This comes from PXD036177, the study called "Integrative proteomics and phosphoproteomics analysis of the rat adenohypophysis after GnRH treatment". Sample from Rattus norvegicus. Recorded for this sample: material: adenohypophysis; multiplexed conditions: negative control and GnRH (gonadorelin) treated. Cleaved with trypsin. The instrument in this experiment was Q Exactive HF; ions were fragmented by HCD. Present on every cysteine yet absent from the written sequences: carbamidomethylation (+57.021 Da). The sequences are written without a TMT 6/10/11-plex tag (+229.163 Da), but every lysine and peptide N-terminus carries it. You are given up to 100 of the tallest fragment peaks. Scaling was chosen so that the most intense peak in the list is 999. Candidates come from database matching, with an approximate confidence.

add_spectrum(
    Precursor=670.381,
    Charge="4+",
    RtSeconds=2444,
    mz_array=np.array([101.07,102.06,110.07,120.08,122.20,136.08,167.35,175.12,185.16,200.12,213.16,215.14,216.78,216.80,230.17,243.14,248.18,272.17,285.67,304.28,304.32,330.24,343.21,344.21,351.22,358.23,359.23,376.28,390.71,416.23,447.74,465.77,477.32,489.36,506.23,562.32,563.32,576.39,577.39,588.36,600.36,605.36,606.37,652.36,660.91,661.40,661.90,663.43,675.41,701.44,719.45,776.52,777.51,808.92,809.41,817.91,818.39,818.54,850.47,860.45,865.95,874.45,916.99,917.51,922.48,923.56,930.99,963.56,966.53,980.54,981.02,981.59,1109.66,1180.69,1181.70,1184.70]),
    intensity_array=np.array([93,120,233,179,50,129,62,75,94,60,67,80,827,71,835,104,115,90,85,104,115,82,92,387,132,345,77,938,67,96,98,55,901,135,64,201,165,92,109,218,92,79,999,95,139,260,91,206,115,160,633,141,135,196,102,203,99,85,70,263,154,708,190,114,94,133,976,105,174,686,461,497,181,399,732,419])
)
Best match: NPPNQSSNERPPSLLVIETK, 99%
Modified residues: only the fixed ones
Molecular formula: C111[13C]8H198N30[15N]2O37
Share of listed intensity explained: 48%
Protein: U2 snRNP-associated SURP motif-containing protein (U2surp, A0A8I5ZXP5)
Location: 169-188
Residues the ladder does not order: P2-S13
Peak assignments: 376.28 [y1], 477.32 [y2], 606.37 [y3], 719.45 [y4], 344.21 [b1], 817.91 [b13++], 874.45 [b14++], 930.99 [b15++], 980.54 [b16++], 588.36 [y3-H2O], 701.44 [y4-H2O], 351.22 [y4-H2O++], 865.95 [b14-NH3++], 922.48 [b15-NH3++], 185.16 [int LV-CO], 213.16 [int LV], 215.14 [int IE-CO], 243.14 [int IE], 101.07 [imm(Q)], 102.06 [imm(E)], 230.17 [whole tag]